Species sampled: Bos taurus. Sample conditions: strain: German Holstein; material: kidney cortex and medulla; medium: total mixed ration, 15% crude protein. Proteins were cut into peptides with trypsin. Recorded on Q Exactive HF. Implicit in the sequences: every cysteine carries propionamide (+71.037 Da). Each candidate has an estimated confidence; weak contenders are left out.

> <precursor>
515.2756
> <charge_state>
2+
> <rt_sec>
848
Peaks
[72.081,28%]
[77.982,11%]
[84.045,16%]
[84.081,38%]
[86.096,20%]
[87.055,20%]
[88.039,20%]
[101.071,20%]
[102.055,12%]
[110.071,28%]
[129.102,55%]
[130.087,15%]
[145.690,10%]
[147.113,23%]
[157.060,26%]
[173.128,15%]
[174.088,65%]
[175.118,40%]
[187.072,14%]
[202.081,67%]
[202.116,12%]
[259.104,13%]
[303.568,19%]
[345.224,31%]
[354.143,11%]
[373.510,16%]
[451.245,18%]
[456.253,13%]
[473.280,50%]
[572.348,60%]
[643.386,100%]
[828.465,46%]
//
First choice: NSGQAVQAVR (0.99)
Chemical formula: C41H72N16O15
Cleavages seen: 7 of 9
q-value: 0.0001
Source protein: Alpha-aminoadipic semialdehyde synthase, mitochondrial (AASS, A8E657)
Taxon: Bos taurus
Precursor neutral mass: 1028.537 Da
Labelled peaks: [(643.39, "y6"), (202.08, "b2"), (174.09, "a2"), (572.35, "y5"), (473.28, "y4"), (828.47, "y8"), (175.12, "y1"), (345.22, "y3"), (72.08, "immonium V"), (87.06, "a1"), (101.07, "immonium Q"), (84.05, "immonium Q-17"), (259.10, "b3"), (456.25, "y4-17")]